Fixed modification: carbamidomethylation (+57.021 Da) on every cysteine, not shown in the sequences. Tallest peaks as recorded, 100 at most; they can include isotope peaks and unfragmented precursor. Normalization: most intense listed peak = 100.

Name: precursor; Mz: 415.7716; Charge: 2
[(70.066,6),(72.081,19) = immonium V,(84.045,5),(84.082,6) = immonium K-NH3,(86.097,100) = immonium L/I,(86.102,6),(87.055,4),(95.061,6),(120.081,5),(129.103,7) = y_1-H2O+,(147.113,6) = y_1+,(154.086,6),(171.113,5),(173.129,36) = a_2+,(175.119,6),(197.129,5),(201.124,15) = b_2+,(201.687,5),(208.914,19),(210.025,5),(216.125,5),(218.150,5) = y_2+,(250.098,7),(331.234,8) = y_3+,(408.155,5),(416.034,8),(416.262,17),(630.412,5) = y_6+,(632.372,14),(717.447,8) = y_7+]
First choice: LSSVLLAK
Confidence in the match: confident
Other contenders: none
Modified residues: none
Monoisotopic mass: 829.5273 Da
Cleavages seen: 5 of 7
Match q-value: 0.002
Protein's organism: Amycolatopsis mediterranei

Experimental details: Source species: Amycolatopsis mediterranei S699. Proteome profiling compares wild type Amycolatopsis mediterranei S699 with the mutant DCO#34, which produces 24-desmethylrifamycin B, at 42 h and 96 h of growth to study how rifamycin and its analog are made. A strain that does not produce the analog serves as negative control. The sample: material: cells. Proteolytic enzyme: trypsin. The data come from Q Exactive.